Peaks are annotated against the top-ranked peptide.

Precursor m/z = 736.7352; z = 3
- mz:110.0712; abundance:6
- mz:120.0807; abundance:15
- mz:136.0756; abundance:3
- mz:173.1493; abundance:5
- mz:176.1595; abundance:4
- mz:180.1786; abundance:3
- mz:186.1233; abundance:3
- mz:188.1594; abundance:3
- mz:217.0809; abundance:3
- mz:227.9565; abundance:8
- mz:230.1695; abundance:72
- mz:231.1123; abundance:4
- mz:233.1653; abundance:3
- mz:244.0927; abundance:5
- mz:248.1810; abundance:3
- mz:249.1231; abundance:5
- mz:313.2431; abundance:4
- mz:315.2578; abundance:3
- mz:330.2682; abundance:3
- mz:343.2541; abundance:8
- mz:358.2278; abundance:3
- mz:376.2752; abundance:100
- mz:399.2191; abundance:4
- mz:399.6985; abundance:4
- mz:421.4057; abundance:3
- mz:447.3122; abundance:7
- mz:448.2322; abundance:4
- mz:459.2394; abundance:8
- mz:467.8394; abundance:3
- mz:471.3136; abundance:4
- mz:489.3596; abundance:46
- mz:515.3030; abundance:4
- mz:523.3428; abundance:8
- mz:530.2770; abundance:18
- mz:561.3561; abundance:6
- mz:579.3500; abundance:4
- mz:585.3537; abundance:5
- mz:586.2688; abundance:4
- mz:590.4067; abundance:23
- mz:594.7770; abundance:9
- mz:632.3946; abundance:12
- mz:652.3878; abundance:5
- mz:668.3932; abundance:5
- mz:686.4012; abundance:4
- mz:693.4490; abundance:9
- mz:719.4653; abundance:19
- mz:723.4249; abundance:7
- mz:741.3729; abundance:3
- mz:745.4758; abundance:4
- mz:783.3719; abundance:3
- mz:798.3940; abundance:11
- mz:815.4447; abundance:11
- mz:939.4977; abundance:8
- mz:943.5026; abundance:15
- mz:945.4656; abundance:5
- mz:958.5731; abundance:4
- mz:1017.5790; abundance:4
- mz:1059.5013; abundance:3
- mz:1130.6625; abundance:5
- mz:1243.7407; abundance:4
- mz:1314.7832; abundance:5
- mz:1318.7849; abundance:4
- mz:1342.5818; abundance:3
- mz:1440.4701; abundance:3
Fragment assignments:
- y1+, 376.2752
- cleaved tag, 230.1695
- imm(F), 120.0807
- b6+, 943.5026
- b5+, 815.4447
- y6+, 939.4977
- y2+, 523.3428
- y4+, 723.4249
- b3+, 585.3537
- b4-H2O+, 668.3932
- y3+, 652.3878
- b4+, 686.4012
- b2+, 471.3136
- b1+, 358.2278
What it could be:
- [+229.1629]-QLNTEQINVSEAEFK[+229.1629]	almost certain, 99%
PTMs: a TMT 6/10/11-plex tag on the N-terminus and a TMT 6/10/11-plex tag on K15
Elemental formula: C91[13C]8H160N22[15N]2O32
Intensity explained: 45%
Bonds covered: 11 of 14
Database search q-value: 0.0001
Protein match: Myosin heavy chain-like, isoform B (Mhcl, Q8INC3)
Location: 1905-1919

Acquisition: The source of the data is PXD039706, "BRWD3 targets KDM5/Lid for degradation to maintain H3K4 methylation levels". Species sampled: Drosophila melanogaster. Sample conditions: material: embryos; time: 18-24 h after egg laying; extract: anti-HA immunoprecipitation; mixed conditions: BRWD3-HA IP and Oregon-R control IP, 3 replicates each. The digest was prepared with trypsin. For these measurements the instrument was Orbitrap Fusion and fragmentation was done by HCD.